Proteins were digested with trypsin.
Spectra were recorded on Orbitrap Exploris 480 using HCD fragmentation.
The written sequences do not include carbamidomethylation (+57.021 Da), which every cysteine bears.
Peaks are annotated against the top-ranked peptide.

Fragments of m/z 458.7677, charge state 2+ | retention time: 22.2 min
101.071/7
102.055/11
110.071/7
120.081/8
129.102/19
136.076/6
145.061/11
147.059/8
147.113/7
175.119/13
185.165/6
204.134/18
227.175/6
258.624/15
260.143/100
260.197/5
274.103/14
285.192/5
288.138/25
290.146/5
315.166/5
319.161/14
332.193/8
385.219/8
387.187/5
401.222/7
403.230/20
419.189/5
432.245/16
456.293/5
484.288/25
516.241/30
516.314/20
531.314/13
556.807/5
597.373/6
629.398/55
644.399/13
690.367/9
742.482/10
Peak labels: 175.119 (y1 +R), 290.146 (y2 +D), 403.230 (y3 +L), 516.314 (y4 +L), 629.398 (y5 +L), 288.138 (b2 +TW), 401.222 (b3 +L), 385.219 (y3-H2O), 260.143 (a2), 227.175 (internal-LL)
Possible identities:
#1 TWLLLDR | 45%
#2 TLWLLDR | 30%
These differ by one swap of neighbours.
Precursor neutral mass: 915.521 Da
Another precursor seems to contribute: SGELVLDGK, 2+, precursor 459.25. Ions: 145.061 (b2), 147.113 (y1), 204.134 (y2), 274.103 (b3), 319.161 (y3), 387.187 (b4), 432.245 (y4), 531.314 (y5), 644.399 (y6)